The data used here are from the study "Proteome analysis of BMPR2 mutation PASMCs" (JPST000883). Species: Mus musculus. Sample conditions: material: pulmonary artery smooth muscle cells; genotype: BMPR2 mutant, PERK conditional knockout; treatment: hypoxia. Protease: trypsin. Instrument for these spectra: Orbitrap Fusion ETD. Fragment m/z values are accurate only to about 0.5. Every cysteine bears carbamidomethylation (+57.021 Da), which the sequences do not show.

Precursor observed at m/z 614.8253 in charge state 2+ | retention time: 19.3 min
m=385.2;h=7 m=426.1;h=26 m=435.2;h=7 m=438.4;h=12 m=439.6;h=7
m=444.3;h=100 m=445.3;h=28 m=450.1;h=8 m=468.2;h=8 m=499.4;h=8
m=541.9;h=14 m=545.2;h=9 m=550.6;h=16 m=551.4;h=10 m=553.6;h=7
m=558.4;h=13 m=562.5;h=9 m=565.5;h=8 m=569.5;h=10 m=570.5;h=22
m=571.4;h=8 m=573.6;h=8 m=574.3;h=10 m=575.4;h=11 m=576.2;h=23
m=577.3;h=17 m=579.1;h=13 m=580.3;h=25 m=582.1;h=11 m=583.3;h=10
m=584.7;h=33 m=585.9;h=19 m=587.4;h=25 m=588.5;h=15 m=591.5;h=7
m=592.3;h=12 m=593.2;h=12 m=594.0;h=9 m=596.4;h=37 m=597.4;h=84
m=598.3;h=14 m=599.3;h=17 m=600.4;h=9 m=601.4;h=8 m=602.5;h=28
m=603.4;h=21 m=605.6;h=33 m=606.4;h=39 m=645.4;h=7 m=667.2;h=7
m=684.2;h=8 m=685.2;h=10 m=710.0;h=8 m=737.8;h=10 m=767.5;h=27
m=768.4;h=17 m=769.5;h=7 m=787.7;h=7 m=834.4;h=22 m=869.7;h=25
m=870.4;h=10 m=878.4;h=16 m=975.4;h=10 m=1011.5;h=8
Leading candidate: IRDLGEGHFGK, probability 0.90
Modifications: none
Formula: C54H85N17O16
Monoisotopic mass: 1227.6360 Da
Error: +0.0 ppm
Cleavages seen: 4 of 10
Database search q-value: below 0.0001
Fragment matches: 545.2: y5, 558.4: y10++, 385.2: b3, 878.4: b8, 667.2: b6-NH3, 605.6: precursor-H2O++